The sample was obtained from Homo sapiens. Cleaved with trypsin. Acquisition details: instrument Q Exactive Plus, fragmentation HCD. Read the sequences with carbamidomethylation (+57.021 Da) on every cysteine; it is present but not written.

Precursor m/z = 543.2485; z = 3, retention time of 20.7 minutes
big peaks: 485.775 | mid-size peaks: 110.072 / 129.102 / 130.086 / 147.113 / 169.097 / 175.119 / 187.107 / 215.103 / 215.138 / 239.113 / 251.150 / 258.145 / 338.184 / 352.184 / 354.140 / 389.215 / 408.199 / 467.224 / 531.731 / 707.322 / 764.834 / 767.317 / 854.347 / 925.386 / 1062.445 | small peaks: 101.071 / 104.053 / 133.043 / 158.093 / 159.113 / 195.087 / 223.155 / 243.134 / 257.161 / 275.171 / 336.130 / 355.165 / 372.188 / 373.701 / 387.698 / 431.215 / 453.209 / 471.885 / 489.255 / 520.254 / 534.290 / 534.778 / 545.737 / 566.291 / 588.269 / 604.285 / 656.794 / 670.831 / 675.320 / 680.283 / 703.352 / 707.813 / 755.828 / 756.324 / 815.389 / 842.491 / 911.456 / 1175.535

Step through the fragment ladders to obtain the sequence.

The 3+ precursor at m/z 543.2485 corresponds to a neutral mass of 1626.724 Da.

y series, read from the C-terminus, starting from water plus a proton (19.018):
y1 147.113: +128.095 = K
y2 275.171: +128.058 = Q
y3 389.215: +114.044 = N
y4 520.254: +131.039 = M
y5 680.283: +160.029 = C(+57.02)
y6 767.317: +87.034 = S
y7 854.347: +87.030 = S
y8 925.386: +71.039 = A
y9 1062.445: +137.059 = H
y10 1175.535: +113.090 = L/I
Final y -> MH+: 452.20 = a stretch that the mass alone does not identify

Series: b; read from: N-terminus; start: a proton (1.007):
b2 215.103: +214.096 = possibly D + V (order not shown)
b4 453.209: +238.106 = possibly H + T (order not shown)
b5 566.291: +113.082 = L/I
b6 703.352: +137.061 = H

Result: [214.096][238.106]LHASSCMNQK, incomplete where a mass is shown. Mass does not tell L from I, so L stands for either.

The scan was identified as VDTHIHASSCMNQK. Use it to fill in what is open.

214.096 = VD (calculated 214.095)
238.106 = TH (calculated 238.107)
The peptide's calculated mass is 1626.724 Da.

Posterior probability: 0.99
Fragment matches:
ion	m/z
imm. H	110.072
y1-18	129.102
y13(2+)	764.834
y9	1062.445
internal DTH	354.140
y7	854.347
y8	925.386
b2	215.103
internal TH	239.113
a2	187.107
y1	147.113
y6	767.317
b6(2+)	352.184
y12(2+)	707.322
y3	389.215
y2-17	258.145
internal HI	251.150
y9(2+)	531.731
internal DTHI	467.224
y1-17	130.086
y4	520.254
y10	1175.535
y5	680.283
b4	453.209
b10-18(2+)	545.737
y12(3+)	471.885
y10(2+)	588.269
y11(2+)	656.794
imm. C(cam)	133.043
internal HI-28	223.155
internal DTH-18	336.130
imm. Q	101.071
y13-17(2+)	756.324
y3-17	372.188
imm. M	104.053
y2	275.171
y2-18	257.161
y13-18(2+)	755.828
b5	566.291
b7(2+)	387.698
internal THIH	489.255
b6	703.352
b8(2+)	431.215